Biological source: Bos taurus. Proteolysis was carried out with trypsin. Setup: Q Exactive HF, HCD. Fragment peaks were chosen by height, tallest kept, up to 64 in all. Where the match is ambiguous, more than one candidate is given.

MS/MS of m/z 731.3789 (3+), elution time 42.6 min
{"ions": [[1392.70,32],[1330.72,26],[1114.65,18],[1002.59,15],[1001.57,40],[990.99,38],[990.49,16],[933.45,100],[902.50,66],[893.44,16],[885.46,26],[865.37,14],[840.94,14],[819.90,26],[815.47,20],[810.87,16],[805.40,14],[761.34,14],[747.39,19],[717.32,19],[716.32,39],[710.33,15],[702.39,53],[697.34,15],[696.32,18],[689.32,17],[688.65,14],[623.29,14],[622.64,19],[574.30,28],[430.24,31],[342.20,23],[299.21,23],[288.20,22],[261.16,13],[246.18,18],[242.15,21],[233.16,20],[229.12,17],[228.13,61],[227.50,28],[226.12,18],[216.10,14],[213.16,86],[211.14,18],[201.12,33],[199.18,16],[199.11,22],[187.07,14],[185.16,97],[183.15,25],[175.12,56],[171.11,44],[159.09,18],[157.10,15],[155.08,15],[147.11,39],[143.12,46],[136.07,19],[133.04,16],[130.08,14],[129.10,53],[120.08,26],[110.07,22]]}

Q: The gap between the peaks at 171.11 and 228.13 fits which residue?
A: Measured gap 57.02 versus residue mass 57.02: a match to glycine (G).

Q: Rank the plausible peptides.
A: AVGVADADYSELVSIGSKPSAR
Assignment confidence: 99%

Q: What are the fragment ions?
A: 136.07 immonium Y, 143.12 a2, 171.11 b2, 175.12 y1, 228.13 b3, 430.24 y4, 702.39 y7, 747.39 y14^2, 815.47 y8, 885.46 y9-NH3, 902.50 y9, 933.45 y18^2, 1001.57 y10, 1114.65 y11, 1330.72 y13